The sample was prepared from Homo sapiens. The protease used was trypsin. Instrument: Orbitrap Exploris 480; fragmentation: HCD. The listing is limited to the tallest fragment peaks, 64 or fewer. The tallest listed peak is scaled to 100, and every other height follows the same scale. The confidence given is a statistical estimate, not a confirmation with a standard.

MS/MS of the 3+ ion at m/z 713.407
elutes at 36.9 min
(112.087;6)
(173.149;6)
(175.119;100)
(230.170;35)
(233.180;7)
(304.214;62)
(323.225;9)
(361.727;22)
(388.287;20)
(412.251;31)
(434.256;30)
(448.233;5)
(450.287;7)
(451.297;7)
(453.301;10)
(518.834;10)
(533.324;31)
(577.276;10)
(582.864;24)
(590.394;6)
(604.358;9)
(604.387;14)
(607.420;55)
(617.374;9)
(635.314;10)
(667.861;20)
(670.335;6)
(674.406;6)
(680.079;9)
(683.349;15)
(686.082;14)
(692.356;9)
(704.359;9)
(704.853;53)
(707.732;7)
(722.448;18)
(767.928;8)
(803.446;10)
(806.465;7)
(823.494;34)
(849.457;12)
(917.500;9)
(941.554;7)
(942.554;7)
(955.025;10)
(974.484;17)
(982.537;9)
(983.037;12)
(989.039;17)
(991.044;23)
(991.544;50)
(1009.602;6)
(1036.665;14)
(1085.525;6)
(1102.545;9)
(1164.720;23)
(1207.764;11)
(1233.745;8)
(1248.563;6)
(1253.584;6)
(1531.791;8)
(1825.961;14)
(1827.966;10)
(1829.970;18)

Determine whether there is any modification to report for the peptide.
Yes - a TMTpro tag on the N-terminus, a TMTpro tag on K4, trioxidation on C6 and a TMTpro tag on K9.

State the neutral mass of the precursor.
A neutral mass of 2137.199 Da follows from (m/z − 1.00728) × 3.

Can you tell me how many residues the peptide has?
10 residues in total.

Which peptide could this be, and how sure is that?
* (tmtpro)-EVAK(tmtpro)QC(triox)TDK(tmtpro)R - 90%

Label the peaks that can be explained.
112.09 immonium R-NH3; 175.12 y1; 304.21 y2++; 361.73 y3++; 412.25 y4++; 434.26 b1; 518.83 b4++; 533.32 b2; 582.86 b5++; 590.39 y2-NH3; 604.36 b3; 607.42 y2; 707.73 precursor-NH3+++; 722.45 y3; 767.93 y7++; 803.45 y8++; 806.47 y4-NH3; 823.49 y4; 974.48 y5; 1036.67 b4; 1085.53 y6-NH3; 1102.55 y6; 1164.72 b5; 1531.79 b8